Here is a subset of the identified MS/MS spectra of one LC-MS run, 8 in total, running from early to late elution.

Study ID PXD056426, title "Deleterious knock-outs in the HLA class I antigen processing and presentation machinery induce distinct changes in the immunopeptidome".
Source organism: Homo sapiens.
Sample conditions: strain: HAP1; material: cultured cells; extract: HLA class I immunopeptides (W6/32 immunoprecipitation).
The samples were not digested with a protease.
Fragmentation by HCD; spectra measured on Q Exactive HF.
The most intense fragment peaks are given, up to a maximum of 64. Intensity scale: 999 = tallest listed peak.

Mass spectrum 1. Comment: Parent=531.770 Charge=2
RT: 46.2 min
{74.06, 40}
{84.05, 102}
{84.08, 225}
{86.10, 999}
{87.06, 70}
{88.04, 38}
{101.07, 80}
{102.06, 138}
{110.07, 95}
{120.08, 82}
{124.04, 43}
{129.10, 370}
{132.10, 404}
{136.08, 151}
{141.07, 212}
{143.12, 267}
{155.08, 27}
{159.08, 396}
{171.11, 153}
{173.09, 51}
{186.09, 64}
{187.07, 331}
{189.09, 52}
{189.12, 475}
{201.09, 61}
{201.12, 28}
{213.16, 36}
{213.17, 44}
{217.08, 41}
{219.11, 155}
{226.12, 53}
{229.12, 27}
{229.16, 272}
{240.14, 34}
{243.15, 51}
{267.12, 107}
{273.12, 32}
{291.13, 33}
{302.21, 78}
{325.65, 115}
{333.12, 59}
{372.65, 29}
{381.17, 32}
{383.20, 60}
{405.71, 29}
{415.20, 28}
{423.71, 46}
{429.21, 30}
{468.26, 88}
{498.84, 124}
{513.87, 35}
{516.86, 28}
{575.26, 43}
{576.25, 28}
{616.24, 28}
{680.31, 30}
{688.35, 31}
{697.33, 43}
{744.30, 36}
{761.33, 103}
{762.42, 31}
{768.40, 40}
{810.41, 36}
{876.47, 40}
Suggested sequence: GENKM(ox)GQLGL (prob. 99%)
Chemical formula: C43H75N13O16S; Protein match: Protein RCC2 (RCC2, Q9P258); Species: Homo sapiens; Neutral mass: 1061.525 Da
Peaks accounted for:
{74.06, 40} "?"
{84.05, 102} "immonium E-H2O"
{84.08, 225} "immonium K-NH3"
{86.10, 999} "immonium L/I"
{87.06, 70} "immonium N"
{88.04, 38} "?"
{101.07, 80} "immonium Q"
{102.06, 138} "immonium E"
{110.07, 95} "?"
{120.08, 82} "?"
{124.04, 43} "?"
{129.10, 370} "?"
{132.10, 404} "y1"
{136.08, 151} "?"
{141.07, 212} "?"
{143.12, 267} "?"
{155.08, 27} "?"
{159.08, 396} "a2"
{171.11, 153} "y2-H2O"
{173.09, 51} "?"
{186.09, 64} "GQ internal"
{187.07, 331} "b2"
{189.09, 52} "?"
{189.12, 475} "y2"
{201.09, 61} "?"
{201.12, 28} "?"
{213.16, 36} "?"
{213.17, 44} "?"
{217.08, 41} "?"
{219.11, 155} "?"
{226.12, 53} "?"
{229.12, 27} "?"
{229.16, 272} "?"
{240.14, 34} "?"
{243.15, 51} "NK internal"
{267.12, 107} "?"
{273.12, 32} "a3"
{291.13, 33} "?"
{302.21, 78} "y3"
{325.65, 115} "?"
{333.12, 59} "M(ox)GQ internal"
{372.65, 29} "b7-NH3++"
{381.17, 32} "b7++"
{383.20, 60} "?"
{405.71, 29} "?"
{415.20, 28} "?"
{423.71, 46} "?"
{429.21, 30} "b4"
{468.26, 88} "?"
{498.84, 124} "?"
{513.87, 35} "?"
{516.86, 28} "?"
{575.26, 43} "?"
{576.25, 28} "b5"
{616.24, 28} "b6-NH3"
{680.31, 30} "?"
{688.35, 31} "?"
{697.33, 43} "b7-CH4SO"
{744.30, 36} "b7-NH3"
{761.33, 103} "b7"
{762.42, 31} "y7"
{768.40, 40} "?"
{810.41, 36} "b8-CH4SO"
{876.47, 40} "y8"

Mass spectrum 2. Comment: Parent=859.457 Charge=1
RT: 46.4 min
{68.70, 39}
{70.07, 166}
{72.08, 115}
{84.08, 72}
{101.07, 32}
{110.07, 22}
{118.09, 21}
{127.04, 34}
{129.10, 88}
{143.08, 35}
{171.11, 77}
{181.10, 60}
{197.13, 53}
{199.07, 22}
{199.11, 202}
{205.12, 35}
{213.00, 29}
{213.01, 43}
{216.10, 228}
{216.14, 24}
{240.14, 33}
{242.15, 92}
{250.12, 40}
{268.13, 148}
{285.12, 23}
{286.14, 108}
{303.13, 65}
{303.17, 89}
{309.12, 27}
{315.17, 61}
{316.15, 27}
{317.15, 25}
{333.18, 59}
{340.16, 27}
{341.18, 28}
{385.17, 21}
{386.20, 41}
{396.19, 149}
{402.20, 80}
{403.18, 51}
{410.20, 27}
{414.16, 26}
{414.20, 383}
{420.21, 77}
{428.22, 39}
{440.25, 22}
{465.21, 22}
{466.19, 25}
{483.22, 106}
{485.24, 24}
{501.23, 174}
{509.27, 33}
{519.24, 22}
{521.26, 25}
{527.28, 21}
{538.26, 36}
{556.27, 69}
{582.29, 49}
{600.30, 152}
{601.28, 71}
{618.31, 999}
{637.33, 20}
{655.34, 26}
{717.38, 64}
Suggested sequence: AAVPTSQSV (prob. 99%)
Chemical formula: C36H62N10O14; Protein match: Zinc fingers and homeoboxes protein 1 (ZHX1, Q9UKY1); Species: Homo sapiens; Neutral mass: 858.450 Da
Peaks accounted for:
{68.70, 39} "?"
{70.07, 166} "immonium P"
{72.08, 115} "immonium V"
{84.08, 72} "?"
{101.07, 32} "immonium Q"
{110.07, 22} "?"
{118.09, 21} "y1"
{127.04, 34} "?"
{129.10, 88} "?"
{143.08, 35} "b2"
{171.11, 77} "AV internal"
{181.10, 60} "PT-H2O internal"
{197.13, 53} "VP internal"
{199.07, 22} "?"
{199.11, 202} "PT internal"
{205.12, 35} "y2"
{213.00, 29} "?"
{213.01, 43} "?"
{216.10, 228} "SQ internal"
{216.14, 24} "?"
{240.14, 33} "?"
{242.15, 92} "b3"
{250.12, 40} "?"
{268.13, 148} "PTS-H2O internal"
{285.12, 23} "SQS-H2O internal"
{286.14, 108} "PTS internal"
{303.13, 65} "SQS internal"
{303.17, 89} "?"
{309.12, 27} "?"
{315.17, 61} "y3-H2O"
{316.15, 27} "?"
{317.15, 25} "TSQ internal"
{333.18, 59} "y3"
{340.16, 27} "?"
{341.18, 28} "?"
{385.17, 21} "?"
{386.20, 41} "?"
{396.19, 149} "?"
{402.20, 80} "y4-H2O"
{403.18, 51} "y4-NH3"
{410.20, 27} "?"
{414.16, 26} "?"
{414.20, 383} "PTSQ internal"
{420.21, 77} "y4"
{428.22, 39} "?"
{440.25, 22} "b5"
{465.21, 22} "?"
{466.19, 25} "?"
{483.22, 106} "?"
{485.24, 24} "?"
{501.23, 174} "PTSQS internal"
{509.27, 33} "b6-H2O"
{519.24, 22} "?"
{521.26, 25} "y5"
{527.28, 21} "b6"
{538.26, 36} "?"
{556.27, 69} "?"
{582.29, 49} "?"
{600.30, 152} "y6-H2O"
{601.28, 71} "y6-NH3"
{618.31, 999} "y6"
{637.33, 20} "b7-H2O"
{655.34, 26} "b7"
{717.38, 64} "y7"

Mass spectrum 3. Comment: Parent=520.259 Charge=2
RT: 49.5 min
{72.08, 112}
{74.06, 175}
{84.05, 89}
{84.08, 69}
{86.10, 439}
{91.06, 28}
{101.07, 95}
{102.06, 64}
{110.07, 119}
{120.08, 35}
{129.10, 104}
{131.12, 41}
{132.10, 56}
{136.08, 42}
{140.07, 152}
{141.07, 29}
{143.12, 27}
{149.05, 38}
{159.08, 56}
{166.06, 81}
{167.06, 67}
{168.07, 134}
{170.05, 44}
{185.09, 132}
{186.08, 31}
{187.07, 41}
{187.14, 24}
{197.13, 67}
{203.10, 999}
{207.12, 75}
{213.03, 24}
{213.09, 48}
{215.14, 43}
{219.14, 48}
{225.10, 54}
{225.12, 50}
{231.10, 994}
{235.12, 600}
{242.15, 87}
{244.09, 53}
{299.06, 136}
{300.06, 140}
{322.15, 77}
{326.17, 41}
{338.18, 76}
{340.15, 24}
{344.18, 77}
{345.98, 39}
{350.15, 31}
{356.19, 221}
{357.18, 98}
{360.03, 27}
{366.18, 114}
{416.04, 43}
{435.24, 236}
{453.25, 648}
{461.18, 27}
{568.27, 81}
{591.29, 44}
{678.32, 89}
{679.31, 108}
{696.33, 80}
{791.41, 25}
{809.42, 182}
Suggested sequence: TELQDPHSL (prob. 99%)
Chemical formula: C44H70N12O17; Protein match: Synaptonemal complex protein 2-like (SYCP2L, Q5T4T6); Species: Homo sapiens; Neutral mass: 1038.503 Da
Peaks accounted for:
{72.08, 112} "?"
{74.06, 175} "a1"
{84.05, 89} "immonium E-H2O"
{84.08, 69} "?"
{86.10, 439} "immonium L/I"
{91.06, 28} "?"
{101.07, 95} "immonium Q"
{102.06, 64} "immonium E"
{110.07, 119} "immonium H"
{120.08, 35} "?"
{129.10, 104} "?"
{131.12, 41} "?"
{132.10, 56} "y1"
{136.08, 42} "?"
{140.07, 152} "?"
{141.07, 29} "?"
{143.12, 27} "?"
{149.05, 38} "?"
{159.08, 56} "?"
{166.06, 81} "?"
{167.06, 67} "?"
{168.07, 134} "?"
{170.05, 44} "?"
{185.09, 132} "?"
{186.08, 31} "?"
{187.07, 41} "?"
{187.14, 24} "?"
{197.13, 67} "?"
{203.10, 999} "a2"
{207.12, 75} "PH-CO internal"
{213.03, 24} "?"
{213.09, 48} "b2-H2O"
{215.14, 43} "?"
{219.14, 48} "y2"
{225.10, 54} "HS internal"
{225.12, 50} "?"
{231.10, 994} "b2"
{235.12, 600} "PH internal"
{242.15, 87} "LQ internal"
{244.09, 53} "QD internal"
{299.06, 136} "?"
{300.06, 140} "?"
{322.15, 77} "PHS internal"
{326.17, 41} "b3-H2O"
{338.18, 76} "y3-H2O"
{340.15, 24} "?"
{344.18, 77} "b3"
{345.98, 39} "?"
{350.15, 31} "DPH internal"
{356.19, 221} "y3"
{357.18, 98} "LQD internal"
{360.03, 27} "?"
{366.18, 114} "?"
{416.04, 43} "?"
{435.24, 236} "y4-H2O"
{453.25, 648} "y4"
{461.18, 27} "?"
{568.27, 81} "y5"
{591.29, 44} "?"
{678.32, 89} "y6-H2O"
{679.31, 108} "y6-NH3"
{696.33, 80} "y6"
{791.41, 25} "y7-H2O"
{809.42, 182} "y7"

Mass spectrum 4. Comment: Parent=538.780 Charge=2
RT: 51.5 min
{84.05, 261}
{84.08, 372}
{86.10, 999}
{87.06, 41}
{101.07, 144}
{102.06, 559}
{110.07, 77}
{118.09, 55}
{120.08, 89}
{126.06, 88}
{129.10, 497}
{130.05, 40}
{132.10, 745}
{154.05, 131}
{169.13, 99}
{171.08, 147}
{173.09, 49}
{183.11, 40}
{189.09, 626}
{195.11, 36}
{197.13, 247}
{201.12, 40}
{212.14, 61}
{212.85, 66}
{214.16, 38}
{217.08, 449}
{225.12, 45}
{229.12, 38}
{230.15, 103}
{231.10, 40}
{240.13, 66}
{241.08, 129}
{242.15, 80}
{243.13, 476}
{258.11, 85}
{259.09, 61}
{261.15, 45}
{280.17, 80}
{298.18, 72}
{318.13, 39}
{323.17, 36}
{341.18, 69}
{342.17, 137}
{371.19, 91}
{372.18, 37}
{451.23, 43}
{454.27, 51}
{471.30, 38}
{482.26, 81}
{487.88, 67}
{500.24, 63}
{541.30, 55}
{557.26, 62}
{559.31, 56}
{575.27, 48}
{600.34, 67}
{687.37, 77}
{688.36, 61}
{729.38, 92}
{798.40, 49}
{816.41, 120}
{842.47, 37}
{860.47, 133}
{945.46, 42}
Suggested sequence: SETKLQEEL (prob. 99%)
Chemical formula: C45H77N11O19; Protein match: Hyaluronan mediated motility receptor (HMMR, O75330); Species: Homo sapiens; Neutral mass: 1075.545 Da
Peaks accounted for:
{84.05, 261} "immonium E-H2O"
{84.08, 372} "immonium K-NH3"
{86.10, 999} "immonium L/I"
{87.06, 41} "?"
{101.07, 144} "immonium Q"
{102.06, 559} "immonium E"
{110.07, 77} "?"
{118.09, 55} "?"
{120.08, 89} "?"
{126.06, 88} "?"
{129.10, 497} "?"
{130.05, 40} "?"
{132.10, 745} "y1"
{154.05, 131} "?"
{169.13, 99} "?"
{171.08, 147} "?"
{173.09, 49} "?"
{183.11, 40} "?"
{189.09, 626} "a2"
{195.11, 36} "?"
{197.13, 247} "?"
{201.12, 40} "?"
{212.14, 61} "TK-H2O internal"
{212.85, 66} "?"
{214.16, 38} "LQ-CO internal"
{217.08, 449} "b2"
{225.12, 45} "?"
{229.12, 38} "?"
{230.15, 103} "TK internal"
{231.10, 40} "ET internal"
{240.13, 66} "?"
{241.08, 129} "EE-H2O internal"
{242.15, 80} "LQ internal"
{243.13, 476} "y2-H2O"
{258.11, 85} "QE internal"
{259.09, 61} "EE internal"
{261.15, 45} "y2"
{280.17, 80} "?"
{298.18, 72} "?"
{318.13, 39} "b3"
{323.17, 36} "?"
{341.18, 69} "?"
{342.17, 137} "?"
{371.19, 91} "LQE internal"
{372.18, 37} "y3-H2O"
{451.23, 43} "?"
{454.27, 51} "?"
{471.30, 38} "TKLQ internal"
{482.26, 81} "?"
{487.88, 67} "?"
{500.24, 63} "y4-H2O"
{541.30, 55} "b5-H2O"
{557.26, 62} "?"
{559.31, 56} "b5"
{575.27, 48} "?"
{600.34, 67} "?"
{687.37, 77} "b6"
{688.36, 61} "?"
{729.38, 92} "?"
{798.40, 49} "b7-H2O"
{816.41, 120} "b7"
{842.47, 37} "y7-H2O"
{860.47, 133} "y7"
{945.46, 42} "b8"

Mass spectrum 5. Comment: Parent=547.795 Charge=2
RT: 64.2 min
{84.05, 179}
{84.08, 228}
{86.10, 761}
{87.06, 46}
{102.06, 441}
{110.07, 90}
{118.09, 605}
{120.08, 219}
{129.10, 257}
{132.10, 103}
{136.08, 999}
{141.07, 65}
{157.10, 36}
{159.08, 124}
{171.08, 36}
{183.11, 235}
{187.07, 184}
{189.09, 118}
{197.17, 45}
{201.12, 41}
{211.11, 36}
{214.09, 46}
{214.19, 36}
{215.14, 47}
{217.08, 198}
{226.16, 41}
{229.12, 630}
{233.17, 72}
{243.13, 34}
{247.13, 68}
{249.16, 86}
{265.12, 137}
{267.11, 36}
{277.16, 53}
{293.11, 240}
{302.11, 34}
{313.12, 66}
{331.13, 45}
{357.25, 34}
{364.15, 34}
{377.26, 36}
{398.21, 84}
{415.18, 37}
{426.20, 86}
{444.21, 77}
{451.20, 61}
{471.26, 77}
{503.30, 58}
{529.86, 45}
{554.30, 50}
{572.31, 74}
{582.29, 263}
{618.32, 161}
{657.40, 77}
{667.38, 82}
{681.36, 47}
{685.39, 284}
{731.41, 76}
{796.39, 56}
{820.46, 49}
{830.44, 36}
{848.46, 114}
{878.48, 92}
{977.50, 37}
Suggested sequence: KINDTIYEV (prob. 99%)
Chemical formula: C49H79N11O17; Protein match: Helicase POLQ-like (HELQ, Q8TDG4); Species: Homo sapiens; Neutral mass: 1093.575 Da
Peaks accounted for:
{84.05, 179} "immonium E-H2O"
{84.08, 228} "immonium K-NH3"
{86.10, 761} "immonium L/I"
{87.06, 46} "immonium N"
{102.06, 441} "immonium E"
{110.07, 90} "?"
{118.09, 605} "y1"
{120.08, 219} "?"
{129.10, 257} "?"
{132.10, 103} "?"
{136.08, 999} "immonium Y"
{141.07, 65} "?"
{157.10, 36} "?"
{159.08, 124} "?"
{171.08, 36} "?"
{183.11, 235} "?"
{187.07, 184} "?"
{189.09, 118} "DT-CO internal"
{197.17, 45} "?"
{201.12, 41} "?"
{211.11, 36} "?"
{214.09, 46} "?"
{214.19, 36} "a2"
{215.14, 47} "TI internal"
{217.08, 198} "DT internal"
{226.16, 41} "?"
{229.12, 630} "y2-H2O"
{233.17, 72} "?"
{243.13, 34} "?"
{247.13, 68} "y2"
{249.16, 86} "IY-CO internal"
{265.12, 137} "YE-CO internal"
{267.11, 36} "?"
{277.16, 53} "IY internal"
{293.11, 240} "YE internal"
{302.11, 34} "?"
{313.12, 66} "NDT-H2O internal"
{331.13, 45} "NDT internal"
{357.25, 34} "?"
{364.15, 34} "?"
{377.26, 36} "?"
{398.21, 84} "?"
{415.18, 37} "?"
{426.20, 86} "?"
{444.21, 77} "INDT internal"
{451.20, 61} "?"
{471.26, 77} "b4"
{503.30, 58} "?"
{529.86, 45} "?"
{554.30, 50} "b5-H2O"
{572.31, 74} "b5"
{582.29, 263} "?"
{618.32, 161} "?"
{657.40, 77} "a6"
{667.38, 82} "b6-H2O"
{681.36, 47} "?"
{685.39, 284} "b6"
{731.41, 76} "?"
{796.39, 56} "?"
{820.46, 49} "a7"
{830.44, 36} "b7-H2O"
{848.46, 114} "b7"
{878.48, 92} "?"
{977.50, 37} "b8"
Looks chimeric with: GEIDVPSHEL, charge 2, m/z 548.27; its peaks: 132.10: y1; 187.07: b2; 398.21: y3; 415.18: b4; 582.29: y5; 681.36: y6; 796.39: y7

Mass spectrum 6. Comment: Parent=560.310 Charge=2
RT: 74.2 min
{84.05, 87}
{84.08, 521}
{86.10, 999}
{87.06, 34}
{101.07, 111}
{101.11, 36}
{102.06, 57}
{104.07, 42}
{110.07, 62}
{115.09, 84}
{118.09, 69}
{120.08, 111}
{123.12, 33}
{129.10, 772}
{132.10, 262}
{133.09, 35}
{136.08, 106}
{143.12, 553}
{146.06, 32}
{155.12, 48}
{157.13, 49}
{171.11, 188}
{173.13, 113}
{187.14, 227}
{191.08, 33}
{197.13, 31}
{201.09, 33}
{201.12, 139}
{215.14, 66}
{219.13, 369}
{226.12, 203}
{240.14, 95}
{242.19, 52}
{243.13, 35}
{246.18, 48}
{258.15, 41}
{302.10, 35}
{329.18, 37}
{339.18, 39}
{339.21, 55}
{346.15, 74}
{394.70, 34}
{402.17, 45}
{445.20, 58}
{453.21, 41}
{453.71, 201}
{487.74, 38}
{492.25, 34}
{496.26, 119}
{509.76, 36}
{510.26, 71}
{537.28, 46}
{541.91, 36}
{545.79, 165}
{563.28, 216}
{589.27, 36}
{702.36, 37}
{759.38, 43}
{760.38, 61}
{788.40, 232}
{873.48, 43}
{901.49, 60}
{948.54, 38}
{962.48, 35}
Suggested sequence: KEAYAPQISL (prob. 99%)
Chemical formula: C51H82N12O16; Protein match: Granule associated Rac and RHOG effector protein 1 (GARRE1, O15063); Species: Homo sapiens; Neutral mass: 1118.605 Da
Peaks accounted for:
{84.05, 87} "immonium E-H2O"
{84.08, 521} "immonium K-NH3"
{86.10, 999} "immonium L/I"
{87.06, 34} "?"
{101.07, 111} "immonium Q"
{101.11, 36} "a1"
{102.06, 57} "immonium E"
{104.07, 42} "?"
{110.07, 62} "?"
{115.09, 84} "?"
{118.09, 69} "?"
{120.08, 111} "?"
{123.12, 33} "?"
{129.10, 772} "?"
{132.10, 262} "y1"
{133.09, 35} "?"
{136.08, 106} "immonium Y"
{143.12, 553} "?"
{146.06, 32} "?"
{155.12, 48} "?"
{157.13, 49} "?"
{171.11, 188} "?"
{173.13, 113} "?"
{187.14, 227} "?"
{191.08, 33} "?"
{197.13, 31} "?"
{201.09, 33} "?"
{201.12, 139} "y2-H2O"
{215.14, 66} "?"
{219.13, 369} "y2"
{226.12, 203} "?"
{240.14, 95} "b2-H2O"
{242.19, 52} "?"
{243.13, 35} "?"
{246.18, 48} "?"
{258.15, 41} "b2"
{302.10, 35} "?"
{329.18, 37} "b3"
{339.18, 39} "?"
{339.21, 55} "PQI internal"
{346.15, 74} "?"
{394.70, 34} "b7++"
{402.17, 45} "?"
{445.20, 58} "?"
{453.21, 41} "?"
{453.71, 201} "?"
{487.74, 38} "?"
{492.25, 34} "b4"
{496.26, 119} "?"
{509.76, 36} "?"
{510.26, 71} "?"
{537.28, 46} "?"
{541.91, 36} "?"
{545.79, 165} "?"
{563.28, 216} "b5"
{589.27, 36} "?"
{702.36, 37} "?"
{759.38, 43} "?"
{760.38, 61} "?"
{788.40, 232} "b7"
{873.48, 43} "?"
{901.49, 60} "b8"
{948.54, 38} "?"
{962.48, 35} "?"

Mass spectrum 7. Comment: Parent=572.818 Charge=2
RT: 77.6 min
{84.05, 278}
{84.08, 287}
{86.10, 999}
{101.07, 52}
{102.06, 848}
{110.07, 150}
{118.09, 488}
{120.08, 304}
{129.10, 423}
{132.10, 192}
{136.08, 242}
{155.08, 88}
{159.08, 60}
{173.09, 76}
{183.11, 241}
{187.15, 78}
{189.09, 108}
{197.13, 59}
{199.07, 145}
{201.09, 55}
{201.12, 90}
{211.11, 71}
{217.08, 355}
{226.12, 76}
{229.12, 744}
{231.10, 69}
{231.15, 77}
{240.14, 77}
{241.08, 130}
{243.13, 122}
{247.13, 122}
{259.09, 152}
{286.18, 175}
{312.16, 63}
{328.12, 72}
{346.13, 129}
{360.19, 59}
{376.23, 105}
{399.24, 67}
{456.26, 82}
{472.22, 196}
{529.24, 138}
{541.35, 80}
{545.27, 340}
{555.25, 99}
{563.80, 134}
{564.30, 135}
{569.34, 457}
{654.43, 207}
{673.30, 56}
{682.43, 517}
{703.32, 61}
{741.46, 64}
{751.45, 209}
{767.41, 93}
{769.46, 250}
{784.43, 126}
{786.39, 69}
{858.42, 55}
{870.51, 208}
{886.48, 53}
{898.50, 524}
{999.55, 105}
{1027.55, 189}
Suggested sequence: REIGLLSEEV (prob. 99%)
Chemical formula: C49H85N13O18; Protein match: C-1-tetrahydrofolate synthase, cytoplasmic (MTHFD1, P11586); Species: Homo sapiens; Neutral mass: 1143.621 Da
Peaks accounted for:
{84.05, 278} "immonium E-H2O"
{84.08, 287} "?"
{86.10, 999} "immonium L/I"
{101.07, 52} "?"
{102.06, 848} "immonium E"
{110.07, 150} "?"
{118.09, 488} "y1"
{120.08, 304} "?"
{129.10, 423} "?"
{132.10, 192} "?"
{136.08, 242} "?"
{155.08, 88} "?"
{159.08, 60} "?"
{173.09, 76} "?"
{183.11, 241} "LS-H2O internal"
{187.15, 78} "?"
{189.09, 108} "SE-CO internal"
{197.13, 59} "?"
{199.07, 145} "SE-H2O internal"
{201.09, 55} "?"
{201.12, 90} "LS internal"
{211.11, 71} "?"
{217.08, 355} "SE internal"
{226.12, 76} "?"
{229.12, 744} "y2-H2O"
{231.10, 69} "EE-CO internal"
{231.15, 77} "?"
{240.14, 77} "?"
{241.08, 130} "EE-H2O internal"
{243.13, 122} "EI internal"
{247.13, 122} "y2"
{259.09, 152} "EE internal"
{286.18, 175} "?"
{312.16, 63} "?"
{328.12, 72} "SEE-H2O internal"
{346.13, 129} "SEE internal"
{360.19, 59} "?"
{376.23, 105} "b7-H2O++"
{399.24, 67} "b3"
{456.26, 82} "b4"
{472.22, 196} "?"
{529.24, 138} "?"
{541.35, 80} "a5"
{545.27, 340} "?"
{555.25, 99} "?"
{563.80, 134} "?"
{564.30, 135} "precursor-NH3++"
{569.34, 457} "b5"
{654.43, 207} "a6"
{673.30, 56} "?"
{682.43, 517} "b6"
{703.32, 61} "?"
{741.46, 64} "a7"
{751.45, 209} "b7-H2O"
{767.41, 93} "?"
{769.46, 250} "b7"
{784.43, 126} "?"
{786.39, 69} "?"
{858.42, 55} "?"
{870.51, 208} "a8"
{886.48, 53} "?"
{898.50, 524} "b8"
{999.55, 105} "a9"
{1027.55, 189} "b9"

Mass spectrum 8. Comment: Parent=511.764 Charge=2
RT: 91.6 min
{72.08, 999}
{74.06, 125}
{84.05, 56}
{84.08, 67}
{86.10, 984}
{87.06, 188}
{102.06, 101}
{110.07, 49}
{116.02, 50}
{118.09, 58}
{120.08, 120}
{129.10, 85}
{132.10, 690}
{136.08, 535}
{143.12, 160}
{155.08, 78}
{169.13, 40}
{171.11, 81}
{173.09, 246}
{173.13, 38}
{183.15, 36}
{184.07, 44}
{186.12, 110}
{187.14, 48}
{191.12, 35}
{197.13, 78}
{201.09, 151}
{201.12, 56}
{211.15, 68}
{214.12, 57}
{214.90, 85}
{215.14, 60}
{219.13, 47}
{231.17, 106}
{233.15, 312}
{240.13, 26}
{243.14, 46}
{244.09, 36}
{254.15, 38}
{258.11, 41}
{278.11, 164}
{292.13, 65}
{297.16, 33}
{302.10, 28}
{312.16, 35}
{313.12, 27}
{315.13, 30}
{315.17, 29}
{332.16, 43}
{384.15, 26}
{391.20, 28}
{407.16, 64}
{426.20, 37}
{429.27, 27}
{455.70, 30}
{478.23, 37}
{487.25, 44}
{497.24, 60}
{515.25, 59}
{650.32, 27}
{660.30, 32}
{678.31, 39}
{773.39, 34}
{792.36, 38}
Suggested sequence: AEGGSLYNVL (prob. 99%)
Chemical formula: C45H71N11O16; Protein match: Mitogen-activated protein kinase kinase kinase 7 (MAP3K7, O43318); Species: Homo sapiens; Neutral mass: 1021.513 Da
Peaks accounted for:
{72.08, 999} "immonium V"
{74.06, 125} "?"
{84.05, 56} "immonium E-H2O"
{84.08, 67} "?"
{86.10, 984} "immonium L/I"
{87.06, 188} "immonium N"
{102.06, 101} "immonium E"
{110.07, 49} "?"
{116.02, 50} "?"
{118.09, 58} "?"
{120.08, 120} "?"
{129.10, 85} "?"
{132.10, 690} "y1"
{136.08, 535} "immonium Y"
{143.12, 160} "?"
{155.08, 78} "?"
{169.13, 40} "?"
{171.11, 81} "?"
{173.09, 246} "a2"
{173.13, 38} "SL-CO internal"
{183.15, 36} "?"
{184.07, 44} "?"
{186.12, 110} "NV-CO internal"
{187.14, 48} "?"
{191.12, 35} "?"
{197.13, 78} "?"
{201.09, 151} "b2"
{201.12, 56} "SL internal"
{211.15, 68} "?"
{214.12, 57} "NV internal"
{214.90, 85} "?"
{215.14, 60} "?"
{219.13, 47} "?"
{231.17, 106} "y2"
{233.15, 312} "?"
{240.13, 26} "?"
{243.14, 46} "?"
{244.09, 36} "EGG internal"
{254.15, 38} "?"
{258.11, 41} "b3"
{278.11, 164} "YN internal"
{292.13, 65} "?"
{297.16, 33} "?"
{302.10, 28} "?"
{312.16, 35} "?"
{313.12, 27} "?"
{315.13, 30} "b4"
{315.17, 29} "GGSL internal"
{332.16, 43} "?"
{384.15, 26} "b5-H2O"
{391.20, 28} "LYN internal"
{407.16, 64} "?"
{426.20, 37} "?"
{429.27, 27} "?"
{455.70, 30} "?"
{478.23, 37} "SLYN internal"
{487.25, 44} "a6"
{497.24, 60} "b6-H2O"
{515.25, 59} "b6"
{650.32, 27} "a7"
{660.30, 32} "b7-H2O"
{678.31, 39} "b7"
{773.39, 34} "?"
{792.36, 38} "b8"